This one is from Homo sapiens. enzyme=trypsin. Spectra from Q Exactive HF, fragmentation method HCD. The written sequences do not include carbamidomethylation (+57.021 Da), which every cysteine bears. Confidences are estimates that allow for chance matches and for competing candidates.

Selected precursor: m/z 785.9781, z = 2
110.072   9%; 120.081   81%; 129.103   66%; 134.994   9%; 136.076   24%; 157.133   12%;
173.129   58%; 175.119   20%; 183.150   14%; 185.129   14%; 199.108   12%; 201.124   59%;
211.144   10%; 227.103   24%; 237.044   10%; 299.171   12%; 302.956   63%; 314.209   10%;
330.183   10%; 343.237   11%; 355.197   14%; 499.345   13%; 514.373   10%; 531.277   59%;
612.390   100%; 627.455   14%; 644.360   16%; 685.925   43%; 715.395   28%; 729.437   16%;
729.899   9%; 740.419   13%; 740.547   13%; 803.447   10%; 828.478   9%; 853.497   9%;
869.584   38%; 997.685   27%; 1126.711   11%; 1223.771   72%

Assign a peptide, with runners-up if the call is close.
ISFPEKELLLLIR
Confidence: fairly high

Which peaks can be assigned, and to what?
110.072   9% [?]; 120.081   81% [Imm-F]; 129.103   66% [?]; 134.994   9% [?]; 136.076   24% [?]; 157.133   12% [?];
173.129   58% [a2]; 175.119   20% [y1]; 183.150   14% [?]; 185.129   14% [?]; 199.108   12% [int(PE-CO)]; 201.124   59% [b2];
211.144   10% [?]; 227.103   24% [int(PE)]; 237.044   10% [?]; 299.171   12% [?]; 302.956   63% [?]; 314.209   10% [?];
330.183   10% [b3-H2O]; 343.237   11% [?]; 355.197   14% [int(PEK)]; 499.345   13% [y8²⁺]; 514.373   10% [y4]; 531.277   59% [?];
612.390   100% [y10²⁺]; 627.455   14% [y5]; 644.360   16% [?]; 685.925   43% [y11²⁺]; 715.395   28% [?]; 729.437   16% [y12²⁺];
729.899   9% [?]; 740.419   13% [?]; 740.547   13% [y6]; 803.447   10% [?]; 828.478   9% [?]; 853.497   9% [?];
869.584   38% [y7]; 997.685   27% [y8]; 1126.711   11% [y9]; 1223.771   72% [y10]

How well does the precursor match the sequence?
m/z (calc) = 785.9820; error = -4.9 ppm.

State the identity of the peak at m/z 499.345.
The ion y8²⁺ accounts for m/z 499.345: the last 8 residues (KELLLLIR), charge 2+.